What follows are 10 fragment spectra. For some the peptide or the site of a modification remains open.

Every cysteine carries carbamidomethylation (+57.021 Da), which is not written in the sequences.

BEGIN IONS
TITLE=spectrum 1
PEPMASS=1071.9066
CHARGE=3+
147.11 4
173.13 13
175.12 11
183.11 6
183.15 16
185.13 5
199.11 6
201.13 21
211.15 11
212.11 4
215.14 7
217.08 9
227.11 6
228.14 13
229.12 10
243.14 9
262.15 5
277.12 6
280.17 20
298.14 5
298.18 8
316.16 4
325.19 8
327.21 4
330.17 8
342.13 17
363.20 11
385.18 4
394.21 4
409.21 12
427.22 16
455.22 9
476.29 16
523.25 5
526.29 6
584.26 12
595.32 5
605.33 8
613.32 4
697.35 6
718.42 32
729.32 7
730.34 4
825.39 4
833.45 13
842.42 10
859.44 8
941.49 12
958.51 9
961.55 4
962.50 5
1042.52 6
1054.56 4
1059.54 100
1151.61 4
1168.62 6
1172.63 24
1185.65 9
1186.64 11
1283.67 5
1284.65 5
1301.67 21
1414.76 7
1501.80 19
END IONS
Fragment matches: -
Likeliest peptide: unknown

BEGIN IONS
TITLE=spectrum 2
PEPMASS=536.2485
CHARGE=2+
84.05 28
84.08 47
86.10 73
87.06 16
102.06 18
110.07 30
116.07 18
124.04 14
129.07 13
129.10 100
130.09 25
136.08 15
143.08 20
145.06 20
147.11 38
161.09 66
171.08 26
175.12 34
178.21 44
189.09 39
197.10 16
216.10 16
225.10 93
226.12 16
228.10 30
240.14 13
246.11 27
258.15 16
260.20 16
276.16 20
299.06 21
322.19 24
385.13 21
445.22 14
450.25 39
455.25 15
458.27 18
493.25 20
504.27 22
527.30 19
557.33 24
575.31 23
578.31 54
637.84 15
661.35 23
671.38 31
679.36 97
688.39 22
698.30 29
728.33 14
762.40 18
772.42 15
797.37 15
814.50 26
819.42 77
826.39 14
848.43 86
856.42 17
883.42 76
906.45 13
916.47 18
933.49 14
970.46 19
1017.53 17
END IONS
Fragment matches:
  147.11 y1
  276.16 y2
  883.42 y7
  970.46 y8
  189.09 b2
  129.10 y1-H2O
  130.09 y1-NH3
  258.15 y2-H2O
  557.33 y5-H3PO4
  171.08 b2-H2O
  161.09 a2
  493.25 internal IIS(+79.97)V
  84.05 Imm-E-H2O
  84.08 Imm-K-NH3
  86.10 Imm-L/I
  102.06 Imm-E
Likeliest peptide: TSN(+0.98)IIS(+79.97)VEK
ID confidence: very likely, 90%

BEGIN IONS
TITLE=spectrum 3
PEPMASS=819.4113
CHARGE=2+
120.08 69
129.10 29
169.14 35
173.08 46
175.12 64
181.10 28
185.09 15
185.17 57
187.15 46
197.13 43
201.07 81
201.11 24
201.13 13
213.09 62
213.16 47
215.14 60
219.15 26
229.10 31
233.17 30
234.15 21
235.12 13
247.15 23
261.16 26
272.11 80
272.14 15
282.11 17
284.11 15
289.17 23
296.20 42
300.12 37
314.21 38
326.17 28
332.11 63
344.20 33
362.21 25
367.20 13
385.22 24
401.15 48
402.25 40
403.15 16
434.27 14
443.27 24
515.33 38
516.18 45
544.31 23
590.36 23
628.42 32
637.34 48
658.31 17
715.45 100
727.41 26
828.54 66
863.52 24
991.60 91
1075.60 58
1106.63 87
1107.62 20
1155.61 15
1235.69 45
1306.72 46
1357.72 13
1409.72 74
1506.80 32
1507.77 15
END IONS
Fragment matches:
  175.12 y1
  289.17 y2
  402.25 y3
  515.33 y4
  628.42 y5
  715.45 y6
  828.54 y7
  991.60 y8
  1106.63 y9
  1235.69 y10
  401.15 b3
  272.14 y2-NH3
  385.22 y3-NH3
  272.11 a2
  296.20 internal LSL-H2O
  314.21 internal LSL
  1107.62 y9 iso1
Likeliest peptide: (+42.01)-PCTEDYLSLILNR via the M+2 peak
ID confidence: near certain, 99%

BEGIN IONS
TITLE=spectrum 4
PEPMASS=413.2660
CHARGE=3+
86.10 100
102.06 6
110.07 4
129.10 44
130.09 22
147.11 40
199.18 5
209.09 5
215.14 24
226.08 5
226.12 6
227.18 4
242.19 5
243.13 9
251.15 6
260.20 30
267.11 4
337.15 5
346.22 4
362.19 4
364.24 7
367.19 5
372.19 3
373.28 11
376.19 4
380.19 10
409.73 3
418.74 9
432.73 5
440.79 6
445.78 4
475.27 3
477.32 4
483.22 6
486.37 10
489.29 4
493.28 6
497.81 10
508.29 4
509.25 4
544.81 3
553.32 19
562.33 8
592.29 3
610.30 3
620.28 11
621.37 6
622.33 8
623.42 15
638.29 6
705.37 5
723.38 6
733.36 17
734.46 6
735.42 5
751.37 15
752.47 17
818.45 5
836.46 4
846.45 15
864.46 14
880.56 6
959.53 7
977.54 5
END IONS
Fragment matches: -
Likeliest peptide: no reliable match

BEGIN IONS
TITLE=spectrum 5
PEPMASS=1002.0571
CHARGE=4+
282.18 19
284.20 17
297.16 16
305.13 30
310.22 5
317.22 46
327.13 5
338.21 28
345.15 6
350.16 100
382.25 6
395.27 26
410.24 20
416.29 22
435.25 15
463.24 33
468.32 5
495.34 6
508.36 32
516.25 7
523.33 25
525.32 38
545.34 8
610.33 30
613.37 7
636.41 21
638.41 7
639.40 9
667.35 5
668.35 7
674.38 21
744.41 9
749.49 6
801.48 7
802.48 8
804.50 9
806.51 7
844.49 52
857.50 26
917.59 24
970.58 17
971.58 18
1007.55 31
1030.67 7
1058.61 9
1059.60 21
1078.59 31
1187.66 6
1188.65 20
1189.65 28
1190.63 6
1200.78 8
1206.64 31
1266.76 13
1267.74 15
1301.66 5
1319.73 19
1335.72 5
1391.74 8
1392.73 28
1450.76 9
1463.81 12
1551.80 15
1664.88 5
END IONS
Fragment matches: -
Likeliest peptide: not identified

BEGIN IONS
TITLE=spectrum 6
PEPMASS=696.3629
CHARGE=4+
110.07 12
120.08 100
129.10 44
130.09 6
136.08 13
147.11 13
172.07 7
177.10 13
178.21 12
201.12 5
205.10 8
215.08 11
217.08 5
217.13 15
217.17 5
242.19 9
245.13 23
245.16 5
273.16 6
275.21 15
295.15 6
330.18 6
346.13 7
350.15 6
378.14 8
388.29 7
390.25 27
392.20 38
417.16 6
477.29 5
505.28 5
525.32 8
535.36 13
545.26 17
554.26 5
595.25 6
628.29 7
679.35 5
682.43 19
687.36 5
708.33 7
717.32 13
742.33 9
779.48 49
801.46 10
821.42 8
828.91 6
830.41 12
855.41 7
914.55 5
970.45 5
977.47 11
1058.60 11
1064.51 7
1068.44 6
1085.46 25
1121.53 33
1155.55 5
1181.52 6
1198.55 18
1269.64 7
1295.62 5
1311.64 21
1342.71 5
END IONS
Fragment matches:
  147.11 y1
  275.21 y2
  388.29 y3
  535.36 y4
  682.43 y5
  779.48 y6
  390.25 y6++
  1342.71 y11
  378.14 b3
  628.29 b5
  742.33 b6
  855.41 b7
  970.45 b8
  1085.46 b9
  1198.55 b10
  1311.64 b11
  129.10 y1-H2O
  130.09 y1-NH3
  1068.44 b9-NH3
  1181.52 b10-NH3
  350.15 a3
  217.08 internal TD
  217.13 internal FP-CO
  242.19 internal IK
  245.13 internal FP
  295.15 internal FF
  346.13 internal TDE
  392.20 internal FPF
  417.16 internal TDEA
  505.28 internal PFFI
  110.07 Imm-H
  120.08 Imm-F
  136.08 Imm-Y
Likeliest peptide: (+42.01)-GN(+0.98)YIHNIDDIIKTDEAFPFFIKK via the M+1 peak
ID confidence: very likely, 95%

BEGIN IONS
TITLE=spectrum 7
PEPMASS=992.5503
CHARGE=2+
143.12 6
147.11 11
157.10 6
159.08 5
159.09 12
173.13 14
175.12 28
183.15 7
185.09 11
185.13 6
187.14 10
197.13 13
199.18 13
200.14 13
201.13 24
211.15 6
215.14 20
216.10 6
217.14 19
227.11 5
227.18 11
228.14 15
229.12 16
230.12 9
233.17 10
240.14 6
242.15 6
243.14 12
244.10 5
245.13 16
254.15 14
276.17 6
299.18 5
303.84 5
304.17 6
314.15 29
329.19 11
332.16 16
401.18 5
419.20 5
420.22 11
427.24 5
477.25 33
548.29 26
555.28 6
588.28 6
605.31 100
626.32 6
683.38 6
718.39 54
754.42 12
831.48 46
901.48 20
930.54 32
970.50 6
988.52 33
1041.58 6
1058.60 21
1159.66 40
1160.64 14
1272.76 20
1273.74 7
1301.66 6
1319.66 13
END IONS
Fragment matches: -
Likeliest peptide: unidentified

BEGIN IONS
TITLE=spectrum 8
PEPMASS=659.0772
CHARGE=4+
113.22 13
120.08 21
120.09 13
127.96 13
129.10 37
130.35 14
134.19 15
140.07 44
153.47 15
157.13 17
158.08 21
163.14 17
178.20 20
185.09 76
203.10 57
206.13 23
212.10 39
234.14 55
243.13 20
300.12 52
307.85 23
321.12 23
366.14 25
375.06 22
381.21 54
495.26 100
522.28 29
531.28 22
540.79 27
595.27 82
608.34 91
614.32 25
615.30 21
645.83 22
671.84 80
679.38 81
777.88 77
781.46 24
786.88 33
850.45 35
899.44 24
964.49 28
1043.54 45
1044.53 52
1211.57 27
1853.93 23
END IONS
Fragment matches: -
Likeliest peptide: no peptide assigned

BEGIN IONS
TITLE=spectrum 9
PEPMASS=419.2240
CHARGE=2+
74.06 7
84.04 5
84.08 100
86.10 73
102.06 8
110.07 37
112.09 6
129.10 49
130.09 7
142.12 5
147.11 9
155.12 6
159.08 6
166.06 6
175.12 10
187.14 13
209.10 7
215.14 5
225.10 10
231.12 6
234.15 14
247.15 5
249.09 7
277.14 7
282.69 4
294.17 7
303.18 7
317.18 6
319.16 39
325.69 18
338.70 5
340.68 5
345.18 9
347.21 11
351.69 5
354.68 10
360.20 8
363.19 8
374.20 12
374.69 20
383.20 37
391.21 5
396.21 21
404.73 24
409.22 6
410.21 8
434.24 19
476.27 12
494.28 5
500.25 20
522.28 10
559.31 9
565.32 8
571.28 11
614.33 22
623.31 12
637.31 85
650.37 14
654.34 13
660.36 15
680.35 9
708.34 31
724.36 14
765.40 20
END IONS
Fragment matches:
  147.11 y1
  234.15 y2
  363.19 y3
  476.27 y4
  623.31 y5
  724.36 y6
  215.14 b2
  129.10 y1-H2O
  130.09 y1-NH3
  345.18 y3-H2O
  559.31 y5-CH4SO
  660.36 y6-CH4SO
  187.14 a2
  74.06 Imm-T
  84.04 Imm-E-H2O
  84.08 Imm-K-NH3
  86.10 Imm-L/I
  102.06 Imm-E
Likeliest peptide: LTM(+15.99)IESK
ID confidence: near certain, 99%

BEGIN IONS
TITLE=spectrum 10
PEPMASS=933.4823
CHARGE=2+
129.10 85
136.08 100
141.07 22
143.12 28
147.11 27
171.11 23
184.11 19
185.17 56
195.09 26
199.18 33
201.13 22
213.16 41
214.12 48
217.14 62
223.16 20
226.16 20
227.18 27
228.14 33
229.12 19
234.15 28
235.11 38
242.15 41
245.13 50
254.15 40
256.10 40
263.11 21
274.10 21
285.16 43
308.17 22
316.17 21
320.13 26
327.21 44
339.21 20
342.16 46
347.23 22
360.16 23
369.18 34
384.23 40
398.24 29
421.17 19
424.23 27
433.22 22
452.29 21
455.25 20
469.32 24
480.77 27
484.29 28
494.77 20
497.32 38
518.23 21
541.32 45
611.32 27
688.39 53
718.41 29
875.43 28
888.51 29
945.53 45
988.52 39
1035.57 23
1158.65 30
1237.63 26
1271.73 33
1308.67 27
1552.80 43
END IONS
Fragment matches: -
Likeliest peptide: no peptide assigned

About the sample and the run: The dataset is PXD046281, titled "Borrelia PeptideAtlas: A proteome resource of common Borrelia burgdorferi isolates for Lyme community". Organism(s): Borreliella burgdorferi. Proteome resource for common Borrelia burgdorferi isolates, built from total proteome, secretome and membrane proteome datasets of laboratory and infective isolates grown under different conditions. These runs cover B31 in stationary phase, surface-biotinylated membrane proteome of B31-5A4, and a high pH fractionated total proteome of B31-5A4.